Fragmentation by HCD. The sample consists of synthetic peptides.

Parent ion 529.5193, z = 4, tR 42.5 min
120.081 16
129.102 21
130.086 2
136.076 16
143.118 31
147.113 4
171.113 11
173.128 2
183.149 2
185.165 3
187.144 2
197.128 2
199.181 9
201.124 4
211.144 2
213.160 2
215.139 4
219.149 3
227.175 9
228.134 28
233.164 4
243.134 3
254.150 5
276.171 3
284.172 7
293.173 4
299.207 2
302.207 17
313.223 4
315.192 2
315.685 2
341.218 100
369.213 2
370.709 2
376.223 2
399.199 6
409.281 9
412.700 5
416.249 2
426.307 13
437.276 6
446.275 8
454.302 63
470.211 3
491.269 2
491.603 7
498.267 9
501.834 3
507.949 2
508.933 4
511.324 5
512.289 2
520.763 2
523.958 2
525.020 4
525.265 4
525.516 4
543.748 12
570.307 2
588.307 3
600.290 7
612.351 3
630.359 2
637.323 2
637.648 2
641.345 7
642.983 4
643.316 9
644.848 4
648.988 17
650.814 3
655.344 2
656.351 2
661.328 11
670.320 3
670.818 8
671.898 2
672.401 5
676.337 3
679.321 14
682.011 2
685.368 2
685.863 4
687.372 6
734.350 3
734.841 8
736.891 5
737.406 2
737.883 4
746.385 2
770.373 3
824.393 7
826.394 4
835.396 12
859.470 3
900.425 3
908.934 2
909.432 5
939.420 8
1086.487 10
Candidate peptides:
1) AVKFPSQGTIFDYYVDHK (firm, 99%)
Chemical formula: C100H143N23O28
Precursor mass error: +0.4 ppm
Precursor neutral mass: 2114.048 Da
Residues whose order the peaks leave open: P5-S6
Interpreted peaks: imm. F 120.081, y1-H2O 129.102, y1-NH3 130.086, imm. Y 136.076, a2 143.118, y1 147.113, b2 171.113, y2 284.172, b3 299.207, b6 2+ 315.685, b7-H2O 2+ 370.709, y3 399.199, y6 2+ 412.700, b4 446.275, y7 2+ 470.211, y4 498.267, precursor-H2O 4+ 525.020, precursor-NH3 4+ 525.265, precursor-NH3 4+ iso1 525.516, y8 2+ 543.748, y9 2+ 600.290, b6-H2O 612.351, b6 630.359, y5-H2O 643.316, y16 3+ 648.988, y10 2+ 650.814, y5 661.328, y11-H2O 2+ 670.320, y11-NH3 2+ 670.818, y11 2+ 679.321, y17 3+ 682.011, y12-H2O 2+ 734.350, y12-NH3 2+ 734.841, y6 824.393, y14-H2O 2+ 826.394, y14 2+ 835.396, y15-NH3 2+ 900.425, y15 2+ 908.934, y7 939.420, y8 1086.487